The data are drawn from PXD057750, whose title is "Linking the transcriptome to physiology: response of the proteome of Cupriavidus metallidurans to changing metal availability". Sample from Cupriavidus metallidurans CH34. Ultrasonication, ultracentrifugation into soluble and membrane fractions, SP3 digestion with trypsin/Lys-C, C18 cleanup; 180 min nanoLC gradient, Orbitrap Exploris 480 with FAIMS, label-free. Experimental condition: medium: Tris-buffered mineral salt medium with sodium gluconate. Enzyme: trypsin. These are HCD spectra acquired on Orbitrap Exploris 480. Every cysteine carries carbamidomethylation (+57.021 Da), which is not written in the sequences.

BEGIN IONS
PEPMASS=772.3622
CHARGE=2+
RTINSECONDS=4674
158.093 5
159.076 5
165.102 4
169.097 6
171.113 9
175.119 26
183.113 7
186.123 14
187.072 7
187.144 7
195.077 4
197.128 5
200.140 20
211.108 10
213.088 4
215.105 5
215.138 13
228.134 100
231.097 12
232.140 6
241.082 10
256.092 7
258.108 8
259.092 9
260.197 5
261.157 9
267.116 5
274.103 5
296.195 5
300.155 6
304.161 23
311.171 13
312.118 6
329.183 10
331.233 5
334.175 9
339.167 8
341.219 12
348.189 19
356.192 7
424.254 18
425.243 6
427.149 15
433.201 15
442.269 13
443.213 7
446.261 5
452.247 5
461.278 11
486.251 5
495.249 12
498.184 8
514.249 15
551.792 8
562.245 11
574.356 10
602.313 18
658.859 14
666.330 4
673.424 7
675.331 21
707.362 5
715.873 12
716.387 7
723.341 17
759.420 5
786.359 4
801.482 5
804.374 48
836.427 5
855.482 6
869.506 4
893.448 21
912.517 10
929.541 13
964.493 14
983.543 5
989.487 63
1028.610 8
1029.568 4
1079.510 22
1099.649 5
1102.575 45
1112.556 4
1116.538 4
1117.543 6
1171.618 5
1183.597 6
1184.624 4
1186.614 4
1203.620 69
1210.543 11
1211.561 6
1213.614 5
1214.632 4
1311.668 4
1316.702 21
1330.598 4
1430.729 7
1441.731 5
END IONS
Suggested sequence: VAYMN[+0.9840]AGLGAYAEGR
Conf.: 99%
Mods: deamidation on N5 | Molecular formula: C67H102N18O22S | Calculated mass: 1542.7137 Da | Precursor error: -2.5 ppm | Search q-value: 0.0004 | Measured neutral mass: 1542.710 Da | Order not shown by the fragments: V1-A2, G9-E13
Ions assigned:
175.119 → y1+
1079.510 → y11+
893.448 → y9+
723.341 → y7+
964.493 → y10+
1210.543 → y12+
171.113 → b2+
334.175 → b3+
232.140 → y2+
836.427 → y8+
158.093 → y1-NH3+